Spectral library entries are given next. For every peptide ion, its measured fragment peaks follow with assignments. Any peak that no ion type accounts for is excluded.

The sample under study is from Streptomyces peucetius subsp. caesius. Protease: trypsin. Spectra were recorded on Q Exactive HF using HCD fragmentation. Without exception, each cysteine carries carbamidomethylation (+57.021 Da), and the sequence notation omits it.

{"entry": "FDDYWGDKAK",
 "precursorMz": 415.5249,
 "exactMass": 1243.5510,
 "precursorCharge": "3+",
 "msms": [[120.081,100,"F immonium"],[129.102,17,"y1-H2O+"],[130.087,5,"y1-NH3+"],[136.076,44,"Y immonium"],[147.113,8,"y1+"],[159.092,31,"W immonium"],[218.150,5,"y2+"],[231.062,4,"internal DD"],[235.108,6,"a2+"],[263.103,3,"b2+"],[346.248,4,"y3+"],[372.185,4,"internal GDKA"],[378.129,3,"b3+"],[461.274,3,"y4+"],[518.294,16,"y5+"],[704.373,11,"y6+"]]}
Reliability: 99%

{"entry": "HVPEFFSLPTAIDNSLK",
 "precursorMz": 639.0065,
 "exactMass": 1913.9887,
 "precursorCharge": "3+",
 "msms": [[147.113,31,"y1+"],[171.113,33,"internal PT-CO"],[173.128,20,"internal SL-CO"],[181.097,24,"internal PT-H2O"],[197.128,20,"internal VP"],[199.108,53,"internal PT"],[201.124,17,"internal SL"],[209.140,59,"a2+"],[227.103,53,"internal PE"],[237.134,91,"b2+"],[252.135,20,"internal PTA-H2O"],[270.146,24,"internal PTA"],[347.230,19,"y3+"],[374.171,53,"internal PEF"],[461.273,44,"y4+"],[463.226,23,"b4+"],[479.765,46,"y9++"],[576.299,37,"y5+"],[610.297,49,"b5+"],[760.417,62,"y7+"],[826.390,42,"b7-H2O+"],[844.395,29,"b7+"],[861.465,54,"y8+"],[940.505,18,"y9-H2O+"],[958.521,100,"y9+"]]}
Reliability: 99%